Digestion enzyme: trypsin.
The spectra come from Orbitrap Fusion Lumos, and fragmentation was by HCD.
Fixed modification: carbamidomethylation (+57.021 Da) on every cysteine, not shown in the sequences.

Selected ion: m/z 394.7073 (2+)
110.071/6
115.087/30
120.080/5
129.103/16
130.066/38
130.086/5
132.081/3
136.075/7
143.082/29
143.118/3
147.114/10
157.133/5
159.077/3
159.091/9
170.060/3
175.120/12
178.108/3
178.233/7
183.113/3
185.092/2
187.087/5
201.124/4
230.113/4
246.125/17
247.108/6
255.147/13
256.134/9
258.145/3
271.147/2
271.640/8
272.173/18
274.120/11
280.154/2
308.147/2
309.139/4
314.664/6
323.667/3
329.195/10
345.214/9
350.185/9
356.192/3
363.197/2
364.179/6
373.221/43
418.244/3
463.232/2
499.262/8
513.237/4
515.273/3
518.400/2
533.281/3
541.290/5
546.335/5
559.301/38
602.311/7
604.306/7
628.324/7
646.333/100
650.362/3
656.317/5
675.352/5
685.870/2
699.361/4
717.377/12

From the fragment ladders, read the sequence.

The precursor ion at m/z 394.7073 carries charge 2+, so its neutral mass is 787.400 Da.

y series, read from the C-terminus, beginning at water plus a proton (19.018):
y1 175.120: +156.102 = R
y2 272.173: +97.053 = P
y3 373.221: +101.048 = T
y4 559.301: +186.080 = W
y5 646.333: +87.032 = S
y6 717.377: +71.044 = A
End of the y ladder to MH+: 71.03 = A

b ions in order from the N-terminus, measured from a proton (1.007):
b2 143.082: +142.075 = maybe A + A
b3 230.113: +87.031 = S

The match is AASWTPR (calculated mass 787.398 Da).

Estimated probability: 99%
Peak labels:
mz,ion
115.087,a2
143.082,b2
159.077,internal AS
159.091,Imm-W
175.120,y1
230.113,b3
246.125,internal SW-CO
255.147,y2-NH3
271.147,y4-H2O^2+
271.640,y4-NH3^2+
272.173,y2
274.120,internal SW
280.154,y4^2+
314.664,y5-H2O^2+
323.667,y5^2+
350.185,y6-H2O^2+
356.192,y3-NH3
373.221,y3
541.290,y4-H2O
559.301,y4
628.324,y5-H2O
646.333,y5
699.361,y6-H2O
717.377,y6